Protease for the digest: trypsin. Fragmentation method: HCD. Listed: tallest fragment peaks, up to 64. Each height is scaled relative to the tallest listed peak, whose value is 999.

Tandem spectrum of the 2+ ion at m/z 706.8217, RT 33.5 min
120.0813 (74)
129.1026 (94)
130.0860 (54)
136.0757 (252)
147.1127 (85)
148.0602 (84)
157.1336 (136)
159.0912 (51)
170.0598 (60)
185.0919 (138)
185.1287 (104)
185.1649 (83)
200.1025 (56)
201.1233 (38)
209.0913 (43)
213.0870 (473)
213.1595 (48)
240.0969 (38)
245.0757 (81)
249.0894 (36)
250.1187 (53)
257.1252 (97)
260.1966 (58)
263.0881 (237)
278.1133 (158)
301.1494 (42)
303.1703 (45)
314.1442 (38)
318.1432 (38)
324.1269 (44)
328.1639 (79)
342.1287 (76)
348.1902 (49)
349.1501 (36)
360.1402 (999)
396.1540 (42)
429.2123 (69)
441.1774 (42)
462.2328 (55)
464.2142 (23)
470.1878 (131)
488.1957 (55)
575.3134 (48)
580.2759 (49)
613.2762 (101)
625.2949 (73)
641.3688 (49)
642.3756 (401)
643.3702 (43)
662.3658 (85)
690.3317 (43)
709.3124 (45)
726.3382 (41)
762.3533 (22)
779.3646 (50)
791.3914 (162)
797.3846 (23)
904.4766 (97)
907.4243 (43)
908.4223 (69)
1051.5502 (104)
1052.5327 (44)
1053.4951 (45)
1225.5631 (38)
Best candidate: ALYNYTAQQPDE (confident)
Mods: none; Matched intensity: 60%; Bonds covered: 10 of 11; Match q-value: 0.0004; Taxon: Stylophora pistillata; Observed mass: 1411.629 Da; Residues the ladder does not order: A1-L2
Fragment annotation:
136.08	immonium Y
148.06	y1
157.13	a2
185.09	internal PD-CO
185.13	b2
200.10	internal AQ
213.09	internal PD
245.08	y2-H2O
250.12	internal YN-CO
257.13	internal QQ
263.09	y2
278.11	internal YN
301.15	internal TAQ
342.13	y3-H2O
348.19	b3
360.14	y3
441.18	internal YNY
462.23	b4
464.21	internal YTAQ
470.19	y4-H2O
488.20	y4
625.29	b5
709.31	b6-NH3
726.34	b6
779.36	b7-H2O
797.38	b7
907.42	b8-H2O
908.42	b8-NH3
1053.50	b9